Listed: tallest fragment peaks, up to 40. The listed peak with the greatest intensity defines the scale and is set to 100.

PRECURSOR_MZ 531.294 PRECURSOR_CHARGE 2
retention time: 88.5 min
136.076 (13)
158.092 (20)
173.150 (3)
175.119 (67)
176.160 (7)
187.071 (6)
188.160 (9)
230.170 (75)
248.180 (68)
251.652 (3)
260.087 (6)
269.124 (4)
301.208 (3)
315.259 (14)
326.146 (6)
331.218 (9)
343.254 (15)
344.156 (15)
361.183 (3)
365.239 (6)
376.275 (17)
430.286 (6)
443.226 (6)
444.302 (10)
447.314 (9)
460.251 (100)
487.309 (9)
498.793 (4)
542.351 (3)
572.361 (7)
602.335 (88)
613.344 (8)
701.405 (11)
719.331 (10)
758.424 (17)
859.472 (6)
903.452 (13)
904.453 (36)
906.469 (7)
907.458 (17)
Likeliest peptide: [+229.1629]-LSGDVGER (0.99)
Mods: a TMT 6/10/11-plex tag on the N-terminus; Theoretical neutral mass: 1060.5716 Da; Backbone bonds with an ion: 7 of 7; Precursor neutral mass: 1060.573 Da; Order not fixed by the main ion series: none
Interpreted peaks:
- y1-NH3, 158.092
- y1, 175.119
- int GE, 187.071
- whole tag, 230.170
- int SGD, 260.087
- a1, 315.259
- b1, 343.254
- y3-NH3, 344.156
- y3, 361.183
- b2, 430.286
- y4-NH3, 443.226
- y4, 460.251
- b3, 487.309
- b4, 602.335
- b5, 701.405
- y7, 719.331
- b6, 758.424

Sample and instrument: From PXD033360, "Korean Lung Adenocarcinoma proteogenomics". Organism(s): Homo sapiens. Sample conditions: material: lung tissue; clinical group: never-smoker lung adenocarcinoma without EGFR or ALK alteration; extract: tryptic peptides, high-pH reversed-phase fraction, global proteome; fraction: 3. The digest was prepared with trypsin. Spectra were recorded on Q Exactive using HCD fragmentation.